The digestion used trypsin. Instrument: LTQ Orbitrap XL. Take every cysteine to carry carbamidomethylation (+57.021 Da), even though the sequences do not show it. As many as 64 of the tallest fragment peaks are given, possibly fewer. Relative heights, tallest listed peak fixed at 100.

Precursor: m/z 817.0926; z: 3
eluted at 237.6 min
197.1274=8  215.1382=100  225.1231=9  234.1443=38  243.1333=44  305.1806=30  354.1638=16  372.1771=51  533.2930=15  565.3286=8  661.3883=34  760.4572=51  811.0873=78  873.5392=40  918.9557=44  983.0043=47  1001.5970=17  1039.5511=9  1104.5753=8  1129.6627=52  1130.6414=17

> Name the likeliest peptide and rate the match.
EIELKDAFENMGAQLVKEVASK (confidence 0.99)

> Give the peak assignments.
  234.1443 y2
  305.1806 y3
  533.2930 y5
  661.3883 y6
  760.4572 y7
  873.5392 y8
  1001.5970 y9
  1129.6627 y11
  565.3286 y11++
  918.9557 y17++
  983.0043 y18++
  1039.5511 y19++
  243.1333 b2
  372.1771 b3
  225.1231 b2-H2O
  354.1638 b3-H2O
  215.1382 a2
  811.0873 precursor-H2O+++

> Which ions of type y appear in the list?
y2, y3, y5, y6, y7, y8, y9, y11, y17, y18 and y19.